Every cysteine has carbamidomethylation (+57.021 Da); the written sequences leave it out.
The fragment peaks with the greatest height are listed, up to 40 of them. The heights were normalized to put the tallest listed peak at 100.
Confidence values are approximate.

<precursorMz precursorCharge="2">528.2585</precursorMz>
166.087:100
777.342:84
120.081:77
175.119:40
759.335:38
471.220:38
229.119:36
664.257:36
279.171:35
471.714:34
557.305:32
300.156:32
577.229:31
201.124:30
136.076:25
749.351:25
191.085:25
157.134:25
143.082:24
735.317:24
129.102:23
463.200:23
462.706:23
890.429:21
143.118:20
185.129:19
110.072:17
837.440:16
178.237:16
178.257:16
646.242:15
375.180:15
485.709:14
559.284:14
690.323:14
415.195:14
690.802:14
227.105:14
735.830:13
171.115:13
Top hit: SMDKDSILF
Certainty: firm
Mods: none | Theoretical neutral mass: 1054.5005 Da | Precursor mass error: +1.8 ppm | Organism: Moorella thermoacetica | Termini: one end was not made by the enzyme | Stretches of unproven order: S1-M2, D3-D5
Assigned peaks: 166.087 y1 +F, 279.171 y2 +L, 837.440 y7, 577.229 b5, 664.257 b6 +S, 777.342 b7 +I, 890.429 b8 +L, 646.242 b6-H2O, 759.335 b7-H2O, 191.085 a2, 749.351 a7, 201.124 int(SI), 120.081 imm(F)

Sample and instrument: organism=Moorella thermoacetica ATCC 39073. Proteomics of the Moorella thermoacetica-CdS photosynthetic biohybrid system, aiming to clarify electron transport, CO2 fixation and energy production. Sample conditions: strain: ATCC 39073. Digestion: trypsin. Spectra were acquired by HCD fragmentation; the instrument was Orbitrap Fusion Lumos.